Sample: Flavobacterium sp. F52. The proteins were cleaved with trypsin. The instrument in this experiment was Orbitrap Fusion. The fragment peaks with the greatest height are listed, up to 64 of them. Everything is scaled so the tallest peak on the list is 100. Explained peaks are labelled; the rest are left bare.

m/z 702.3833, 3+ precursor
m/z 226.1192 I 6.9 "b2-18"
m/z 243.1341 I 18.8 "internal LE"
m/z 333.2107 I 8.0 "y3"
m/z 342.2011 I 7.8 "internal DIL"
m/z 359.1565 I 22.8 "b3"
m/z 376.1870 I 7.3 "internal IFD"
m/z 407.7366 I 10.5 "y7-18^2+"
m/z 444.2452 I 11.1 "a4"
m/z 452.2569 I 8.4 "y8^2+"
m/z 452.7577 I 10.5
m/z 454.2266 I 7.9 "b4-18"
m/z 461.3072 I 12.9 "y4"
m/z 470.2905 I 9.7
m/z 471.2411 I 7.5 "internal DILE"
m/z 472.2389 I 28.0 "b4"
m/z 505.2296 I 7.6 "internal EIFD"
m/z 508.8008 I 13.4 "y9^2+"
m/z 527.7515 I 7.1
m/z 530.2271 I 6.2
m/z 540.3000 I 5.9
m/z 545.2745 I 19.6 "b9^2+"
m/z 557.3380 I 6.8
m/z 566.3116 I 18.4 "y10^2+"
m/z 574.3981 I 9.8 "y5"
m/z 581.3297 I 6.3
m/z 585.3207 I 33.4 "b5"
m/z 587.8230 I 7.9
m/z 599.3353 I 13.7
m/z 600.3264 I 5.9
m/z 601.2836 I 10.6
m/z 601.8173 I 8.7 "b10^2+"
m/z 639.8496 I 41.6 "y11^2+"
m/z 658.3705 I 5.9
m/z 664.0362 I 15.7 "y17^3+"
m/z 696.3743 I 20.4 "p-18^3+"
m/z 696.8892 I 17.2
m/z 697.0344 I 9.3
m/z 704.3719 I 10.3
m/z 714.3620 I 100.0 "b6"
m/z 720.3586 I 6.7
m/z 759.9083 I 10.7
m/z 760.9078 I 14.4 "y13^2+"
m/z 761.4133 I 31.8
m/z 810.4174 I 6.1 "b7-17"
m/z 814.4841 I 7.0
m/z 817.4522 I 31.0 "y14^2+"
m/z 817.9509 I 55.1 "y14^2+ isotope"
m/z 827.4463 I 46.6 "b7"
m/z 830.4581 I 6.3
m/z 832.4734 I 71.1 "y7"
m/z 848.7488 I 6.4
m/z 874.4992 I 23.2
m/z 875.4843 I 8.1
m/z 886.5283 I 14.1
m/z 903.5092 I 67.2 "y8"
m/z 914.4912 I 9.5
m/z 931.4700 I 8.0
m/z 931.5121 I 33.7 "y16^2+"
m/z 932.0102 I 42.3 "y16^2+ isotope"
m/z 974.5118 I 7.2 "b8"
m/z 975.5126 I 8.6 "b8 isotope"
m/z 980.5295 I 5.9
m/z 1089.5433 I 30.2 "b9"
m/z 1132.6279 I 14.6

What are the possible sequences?
DKDILEIFDLAEEIKVSK (confidence 99%)